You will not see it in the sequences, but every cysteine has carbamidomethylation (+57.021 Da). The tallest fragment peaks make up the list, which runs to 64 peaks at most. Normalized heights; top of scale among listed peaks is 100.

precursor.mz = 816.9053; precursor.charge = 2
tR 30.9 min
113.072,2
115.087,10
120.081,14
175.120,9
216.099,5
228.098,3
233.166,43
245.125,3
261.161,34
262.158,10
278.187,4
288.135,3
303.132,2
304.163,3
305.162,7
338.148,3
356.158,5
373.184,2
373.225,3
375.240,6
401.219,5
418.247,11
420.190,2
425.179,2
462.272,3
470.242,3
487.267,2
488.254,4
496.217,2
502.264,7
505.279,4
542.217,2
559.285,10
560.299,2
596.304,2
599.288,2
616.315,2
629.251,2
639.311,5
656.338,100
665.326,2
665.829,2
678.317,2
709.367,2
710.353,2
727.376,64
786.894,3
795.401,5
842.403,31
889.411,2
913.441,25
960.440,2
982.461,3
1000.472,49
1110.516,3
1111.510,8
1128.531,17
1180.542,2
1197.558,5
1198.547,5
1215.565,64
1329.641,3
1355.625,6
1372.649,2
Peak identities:
120.08  imm(F)
175.12  y1
216.10  int(SQ)
233.17  a2
245.13  int(R[+0.9840]S)
261.16  b2
303.13  int(SQS)
304.16  y2
305.16  int(FR[+0.9840])
373.18  int(R[+0.9840]SQ)
401.22  b3-NH3
418.25  b3
487.27  b4-H2O
488.25  b4-NH3
502.26  y4
505.28  b4
559.29  y5
616.32  b5-NH3
639.31  y6-NH3
656.34  y6
665.33  b13^2
665.83  b13^2 M+1
678.32  y13-NH3^2
709.37  y7-H2O
710.35  y7-NH3
727.38  y7
842.40  y8
889.41  b8-NH3
913.44  y9
960.44  b9-NH3
982.46  y10-H2O
1000.47  y10
1110.52  y11-H2O
1111.51  y11-NH3
1128.53  y11
1197.56  y12-H2O
1198.55  y12-NH3
1215.57  y12
1329.64  b13
1355.63  y13-NH3
1372.65  y13
Call: LFR[+0.9840]SQSADAPGPTER [0.99]
PTMs: citrullination on R3; Chemical formula: C69H109N21O25; Calculated mass: 1631.7903 Da; Precursor mass error: +3.5 ppm; Backbone bonds with an ion: 12 of 14; Protein match: Homer protein homolog 3 (HOMER3, Q9NSC5); Position in protein: 154-168; Precursor neutral mass: 1631.796 Da; Order not shown by the fragments: L1-F2, P12-T13

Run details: The sample was prepared from Homo sapiens. Cleaved with trypsin. For these spectra the fragmentation method was HCD.